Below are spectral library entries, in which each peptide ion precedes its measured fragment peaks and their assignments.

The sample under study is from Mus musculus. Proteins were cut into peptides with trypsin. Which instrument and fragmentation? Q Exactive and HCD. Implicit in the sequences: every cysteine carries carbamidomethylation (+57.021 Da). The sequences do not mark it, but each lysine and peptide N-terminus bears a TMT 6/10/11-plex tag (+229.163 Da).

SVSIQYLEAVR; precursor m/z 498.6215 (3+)
[101.07, 1163] [Q immonium]
[104.05, 505]
[110.07, 6118]
[119.05, 744]
[120.08, 818]
[136.08, 10000] [Y immonium]
[158.09, 671] [y1-NH3]
[159.09, 556]
[166.06, 447]
[175.12, 2267] [y1]
[230.17, 4915] [tag ion]
[235.12, 665]
[243.13, 443] [LE internal]
[248.18, 8228]
[249.16, 431]
[317.20, 1024] [b1]
[343.25, 958]
[344.21, 1278]
[345.22, 885] [y3]
[376.28, 1161]
[388.24, 1019]
[416.27, 1132] [b2]
[457.30, 868]
[474.27, 1575] [y4]
[485.29, 1583] [b3-H2O]
[503.30, 3738] [b3]
[504.24, 904]
[570.38, 515]
[574.32, 853]
[575.32, 1387]
[587.35, 1138] [y5]
[588.39, 472] [a4]
[598.38, 472] [b4-H2O]
[603.31, 611]
[616.38, 925] [b4]
[657.41, 651]
[688.40, 617]
[744.44, 1013] [b5]
[750.41, 1343] [y6]
[775.44, 522]
Certainty: very high, 99%

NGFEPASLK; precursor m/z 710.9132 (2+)
[110.07, 1242]
[120.08, 802] [F immonium]
[138.05, 1789]
[145.05, 908]
[168.07, 559]
[173.15, 1034]
[176.16, 687]
[186.15, 676]
[188.16, 666]
[230.17, 10000] [tag ion]
[248.18, 2105]
[316.22, 983] [a1]
[344.21, 2698] [b1]
[376.27, 5437] [y1]
[401.23, 2176] [b2]
[447.31, 667]
[489.36, 1277] [y2]
[520.31, 2027] [a3]
[548.30, 2932] [b3]
[576.39, 2205] [y3]
[631.40, 598]
[647.43, 647] [y4]
[649.35, 2283] [a4]
[677.34, 5552] [b4]
[701.91, 552] [precursor-H2O^2+]
[702.40, 1324] [precursor-NH3^2+]
[744.48, 6999] [y5]
[817.44, 574] [a6]
[845.43, 919] [b6]
[873.52, 870] [y6]
[914.45, 543] [b7-H2O]
[932.47, 1125] [b7]
[1045.55, 638] [b8]
[1077.61, 1076] [y8]
[1191.66, 813]
[1248.68, 519]
[1262.69, 1072]
[1263.69, 1900]
[1265.70, 1753]
[1266.70, 2283]
Certainty: very high, 99%

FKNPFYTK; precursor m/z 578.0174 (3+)
[110.07, 2050]
[115.09, 680]
[120.08, 948] [F immonium]
[136.08, 801] [Y immonium]
[159.09, 1612]
[169.13, 698]
[188.16, 733]
[230.17, 10000] [tag ion]
[248.18, 6730]
[294.22, 1223]
[324.20, 674]
[336.76, 1681]
[350.76, 3253]
[376.28, 3900] [y1]
[386.30, 2669]
[400.29, 6678]
[410.77, 1252]
[424.77, 2310] [b3^2+]
[463.31, 1491]
[477.32, 1331] [y2]
[479.34, 2838]
[493.33, 3582]
[515.62, 751]
[529.97, 763]
[532.84, 1730]
[539.30, 1051]
[542.87, 831]
[546.83, 879] [b5^2+]
[550.34, 2063]
[562.98, 862]
[587.43, 821]
[628.36, 670] [b6^2+]
[640.39, 1699] [y3]
[647.39, 6694]
[746.46, 755]
[787.45, 719] [y4]
[787.95, 1050]
[789.46, 979]
[799.58, 1236]
[884.51, 1584] [y5]
Certainty: high, 95%

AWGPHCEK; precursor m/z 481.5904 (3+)
[102.06, 888] [E immonium]
[110.07, 10000] [H immonium]
[120.08, 587]
[133.04, 693] [C(cam) immonium]
[136.08, 1421]
[152.07, 887]
[158.09, 620]
[159.09, 729] [W immonium]
[173.15, 546]
[175.12, 1508]
[230.17, 6074] [tag ion]
[248.18, 4089]
[273.21, 589] [a1]
[285.69, 1584]
[301.21, 1310] [b1]
[308.20, 1227]
[331.22, 663]
[367.23, 794]
[375.72, 2166]
[376.27, 3650] [y1]
[389.71, 611] [b5^2+]
[401.71, 579] [y4^2+]
[415.25, 667]
[447.31, 1980]
[452.22, 701]
[459.29, 477] [a2]
[487.28, 735] [b2]
[505.32, 1915] [y2]
[515.80, 661]
[544.31, 9214] [b3]
[566.32, 624]
[580.32, 905]
[641.36, 634] [b4]
[652.34, 486]
[653.34, 515]
[661.63, 463]
[665.35, 3674] [y3]
[750.42, 447]
[802.41, 799] [y4]
[1033.35, 479]
Certainty: very high, 99%

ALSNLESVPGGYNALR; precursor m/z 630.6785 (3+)
[102.06, 2383] [E immonium]
[110.07, 1907]
[115.09, 839]
[120.08, 1565]
[136.08, 1469] [Y immonium]
[155.08, 1279] [PG internal]
[158.09, 783] [y1-NH3]
[159.09, 662]
[175.12, 4380] [y1]
[181.06, 923]
[199.07, 947]
[212.10, 1145] [PGG internal]
[230.17, 5732] [tag ion]
[248.18, 2998]
[288.20, 675] [y2]
[301.21, 2081] [b1]
[312.15, 701]
[347.17, 815]
[376.27, 2246]
[414.29, 2327] [b2]
[424.22, 1431] [y8^2+]
[430.74, 1641]
[472.18, 672]
[483.31, 808] [b3-H2O]
[501.32, 2278] [b3]
[514.35, 937]
[536.82, 784]
[572.40, 765]
[587.37, 840] [a4]
[597.36, 900] [b4-H2O]
[615.37, 10000] [b4]
[693.37, 853] [y6]
[700.45, 1095] [a5]
[728.45, 3403] [b5]
[750.39, 4058] [y7]
[830.42, 720] [y8-NH3]
[847.44, 9766] [y8]
[857.49, 2019] [b6]
[926.51, 3684] [b7-H2O]
[944.52, 1520] [b7]
Certainty: very high, 99%